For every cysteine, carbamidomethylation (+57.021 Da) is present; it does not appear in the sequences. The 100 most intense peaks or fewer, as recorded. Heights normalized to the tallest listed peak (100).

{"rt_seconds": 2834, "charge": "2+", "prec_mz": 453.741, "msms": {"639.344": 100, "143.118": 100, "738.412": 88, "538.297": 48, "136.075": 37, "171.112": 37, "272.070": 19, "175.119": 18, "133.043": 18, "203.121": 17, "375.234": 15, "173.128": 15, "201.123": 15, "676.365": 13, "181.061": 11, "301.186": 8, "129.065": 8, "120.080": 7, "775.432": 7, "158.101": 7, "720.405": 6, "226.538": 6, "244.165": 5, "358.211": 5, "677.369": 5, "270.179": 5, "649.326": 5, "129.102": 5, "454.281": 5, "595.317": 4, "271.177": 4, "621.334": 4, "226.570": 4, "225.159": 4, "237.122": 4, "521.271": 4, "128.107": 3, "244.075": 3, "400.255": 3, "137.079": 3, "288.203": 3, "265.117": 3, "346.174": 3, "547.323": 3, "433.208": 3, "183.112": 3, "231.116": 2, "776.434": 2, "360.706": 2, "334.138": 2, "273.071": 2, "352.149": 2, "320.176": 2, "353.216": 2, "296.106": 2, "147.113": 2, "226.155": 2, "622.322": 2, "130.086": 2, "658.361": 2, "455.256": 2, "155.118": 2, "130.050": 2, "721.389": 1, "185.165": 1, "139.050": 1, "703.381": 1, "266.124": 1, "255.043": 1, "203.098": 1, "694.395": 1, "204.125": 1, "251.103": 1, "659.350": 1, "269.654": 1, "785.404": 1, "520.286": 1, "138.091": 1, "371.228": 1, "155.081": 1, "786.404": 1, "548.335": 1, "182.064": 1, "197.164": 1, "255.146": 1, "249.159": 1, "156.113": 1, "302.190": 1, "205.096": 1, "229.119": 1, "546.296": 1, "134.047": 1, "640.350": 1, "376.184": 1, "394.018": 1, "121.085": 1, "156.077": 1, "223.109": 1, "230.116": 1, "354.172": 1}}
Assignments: 203.12 a2 | 676.37 y6 | 301.19 y3 | 120.08 imm(F) | 775.43 y7 | 244.17 y2 | 677.37 y6 iso1 | 129.10 y1-H2O | 400.26 y4 | 547.32 y5 | 231.12 b2 | 776.43 y7 iso1 | 147.11 y1 | 226.16 y2-H2O | 130.09 y1-NH3 | 658.36 y6-H2O | 204.13 a2 iso1 | 302.19 y3 iso1 | 121.09 imm(F) iso1
Assignment: MVEFVGPK
Assignment confidence: high, 90%
Modified residues: none; Formula: C42H67N9O11S; Monoisotopic mass: 905.4681 Da; Share of listed intensity explained: 12%; Protein match: Queuine tRNA-ribosyltransferase (tgt, A0ABX5QSM2); Protein's organism: Fervidobacterium changbaicum

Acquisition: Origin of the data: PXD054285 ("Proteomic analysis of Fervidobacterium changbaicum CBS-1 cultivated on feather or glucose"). Taxonomy: Fervidobacterium changbaicum. Sample conditions: strain: CBS-1; genome: CP026721. The proteins were cleaved with trypsin. Data acquired on Orbitrap Exploris 480.